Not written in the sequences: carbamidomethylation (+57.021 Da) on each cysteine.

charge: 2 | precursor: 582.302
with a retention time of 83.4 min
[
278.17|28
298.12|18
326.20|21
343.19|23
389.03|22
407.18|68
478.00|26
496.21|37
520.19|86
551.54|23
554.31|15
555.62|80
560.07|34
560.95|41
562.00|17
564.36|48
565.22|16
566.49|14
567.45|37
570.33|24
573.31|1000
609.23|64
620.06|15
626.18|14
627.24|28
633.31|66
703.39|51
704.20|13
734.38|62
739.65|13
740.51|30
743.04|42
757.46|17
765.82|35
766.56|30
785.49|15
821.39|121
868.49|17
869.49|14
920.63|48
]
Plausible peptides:
* QDVSTLIEMK | very strong
Chemical formula: C49H86N12O18S; Theoretical neutral mass: 1162.5904 Da; Protein match: 3D-(3,5/4)-trihydroxycyclohexane-1,2-dione hydrolase (iolD, P42415); Protein positions: 584-593; Protein's organism: Bacillus subtilis; Measured neutral mass: 1162.589 Da
Identified fragments:
| m/z | ion |
|---|---|
| 573.31 | prec-18(2+) |
| 821.39 | y7 |
| 520.19 | y4 |
| 407.18 | y3 |
| 633.31 | y5 |
| 734.38 | y6 |
| 920.63 | y8 |
| 278.17 | y2 |
| 627.24 | b6-17 |
| 343.19 | b3 |
| 326.20 | b3-17 |

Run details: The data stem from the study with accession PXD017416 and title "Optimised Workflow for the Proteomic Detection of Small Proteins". The material is from Bacillus subtilis subsp. subtilis str. 168. Experimental condition: strain: 168 trp+; material: cells; extract: Lys-C digest; method: LTQ Orbitrap Elite, CID. Note that fragmentation was by CID. Expect fragment mass errors of up to 0.5 m/z.